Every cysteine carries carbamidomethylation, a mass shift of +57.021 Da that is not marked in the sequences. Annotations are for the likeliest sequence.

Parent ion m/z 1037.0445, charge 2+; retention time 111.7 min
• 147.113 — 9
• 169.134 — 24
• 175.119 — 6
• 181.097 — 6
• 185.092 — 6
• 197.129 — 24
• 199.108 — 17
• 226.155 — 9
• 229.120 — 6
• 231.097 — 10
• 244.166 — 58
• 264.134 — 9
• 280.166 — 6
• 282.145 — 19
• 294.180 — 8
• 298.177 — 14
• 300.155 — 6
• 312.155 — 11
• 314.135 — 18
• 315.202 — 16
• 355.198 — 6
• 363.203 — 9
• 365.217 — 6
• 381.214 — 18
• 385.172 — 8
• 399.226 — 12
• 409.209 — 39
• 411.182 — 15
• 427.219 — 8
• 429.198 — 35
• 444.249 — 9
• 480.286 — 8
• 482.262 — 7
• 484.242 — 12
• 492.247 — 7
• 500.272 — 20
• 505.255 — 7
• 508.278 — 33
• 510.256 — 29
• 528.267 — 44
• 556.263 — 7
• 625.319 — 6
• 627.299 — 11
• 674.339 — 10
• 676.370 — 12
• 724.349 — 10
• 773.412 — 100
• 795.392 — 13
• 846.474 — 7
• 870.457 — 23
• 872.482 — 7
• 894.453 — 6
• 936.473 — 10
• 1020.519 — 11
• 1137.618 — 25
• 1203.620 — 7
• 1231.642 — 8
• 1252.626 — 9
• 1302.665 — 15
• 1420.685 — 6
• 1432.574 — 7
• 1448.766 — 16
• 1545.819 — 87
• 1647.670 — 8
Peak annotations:
- y1 +K, 147.113
- y2 +P, 244.166
- y3 +A, 315.202
- y4 +E, 444.249
- y6 +TE, 674.339
- y7 +V, 773.412
- y8 +P, 870.457
- y11 +VPA, 1137.618
- y12 +D, 1252.626
- y13^2 +V, 676.370
- y14 +P, 1448.766
- y15 +P, 1545.819
- b2 +VP, 197.129
- b3 +T, 298.177
- b4 +T, 399.226
- b5 +E, 528.267
- b6 +P, 625.319
- b9 +PVD, 936.473
- b12 +VPA, 1203.620
- y2-H2O, 226.155
- y4-NH3, 427.219
- y5-NH3, 556.263
- b3-H2O, 280.166
- b4-H2O, 381.214
- b5-H2O, 510.256
- a2, 169.134
- a5, 500.272
- internal PT-H2O, 181.097
- internal PT, 199.108
- internal TE, 231.097
- internal PTT-H2O, 282.145
- internal PPV, 294.180
- internal PTT, 300.155
- internal PVD, 312.155
- internal VPAP, 365.217
- internal PPVD, 409.209
- internal PTTE, 429.198
- internal PPVDV, 508.278
- internal PVTEEA, 627.299
Candidate sequences:
#1 VPTTEPPVDVPAPVTEEAPK | almost certain, 99%
Calculated monoisotopic mass: 2072.0678 Da; Share of listed intensity explained: 79%; From protein: Calponin homology domain-containing protein (chdp-1, P91027); Protein positions: 20-39; Species: Caenorhabditis elegans; Neutral mass: 2072.074 Da; Stretches of unproven order: V1-P2, V10-A12, T15-E16

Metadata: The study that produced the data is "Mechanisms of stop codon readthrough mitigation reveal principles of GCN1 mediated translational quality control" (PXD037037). Species listed for the study: Caenorhabditis elegans and Homo sapiens. The sample was digested using trypsin. Note that the data were acquired on Q Exactive HF with HCD fragmentation.